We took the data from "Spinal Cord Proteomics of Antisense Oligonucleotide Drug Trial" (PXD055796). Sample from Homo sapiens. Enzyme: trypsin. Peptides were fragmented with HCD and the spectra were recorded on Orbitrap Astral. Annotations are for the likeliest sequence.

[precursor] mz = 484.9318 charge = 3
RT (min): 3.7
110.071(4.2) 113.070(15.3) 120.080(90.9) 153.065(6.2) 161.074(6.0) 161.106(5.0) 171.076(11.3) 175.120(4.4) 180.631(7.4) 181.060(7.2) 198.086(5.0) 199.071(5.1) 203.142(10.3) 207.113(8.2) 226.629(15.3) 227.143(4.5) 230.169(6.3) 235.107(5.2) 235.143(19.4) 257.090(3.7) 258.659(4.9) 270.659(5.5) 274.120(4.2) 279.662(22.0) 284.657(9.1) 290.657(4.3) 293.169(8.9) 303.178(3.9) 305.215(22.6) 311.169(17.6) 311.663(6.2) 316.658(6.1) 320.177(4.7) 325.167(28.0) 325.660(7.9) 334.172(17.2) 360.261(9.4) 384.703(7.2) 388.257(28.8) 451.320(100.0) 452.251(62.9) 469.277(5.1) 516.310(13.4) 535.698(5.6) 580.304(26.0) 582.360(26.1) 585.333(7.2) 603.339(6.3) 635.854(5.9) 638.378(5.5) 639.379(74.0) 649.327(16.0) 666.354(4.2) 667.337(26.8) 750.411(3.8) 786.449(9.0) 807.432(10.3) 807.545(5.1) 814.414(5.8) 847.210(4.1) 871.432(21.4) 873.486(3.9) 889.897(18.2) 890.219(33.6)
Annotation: 451.320 y1; 582.360 y2; 639.379 y3; 786.449 y4; 873.486 y5; 452.251 b1; 580.304 b2; 667.337 b3; 814.414 b4; 871.432 b5; 516.310 b2-CH4SO; 603.339 b3-CH4SO; 649.327 b3-H2O; 750.411 b4-CH4SO; 807.432 b5-CH4SO; 207.113 int(SF-CO); 235.107 int(SF); 120.080 F immonium; 305.215 whole tag
Putative peptide: (+304.21)-M(+15.99)QSFGMK(+304.21) [99%]
Calculated monoisotopic mass: 1451.7762 Da; Matched intensity: 56%; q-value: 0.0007; Source protein: D-3-phosphoglycerate dehydrogenase (PHGDH, O43175); Residues: 164-170; Taxon: Homo sapiens; Measured neutral mass: 1451.774 Da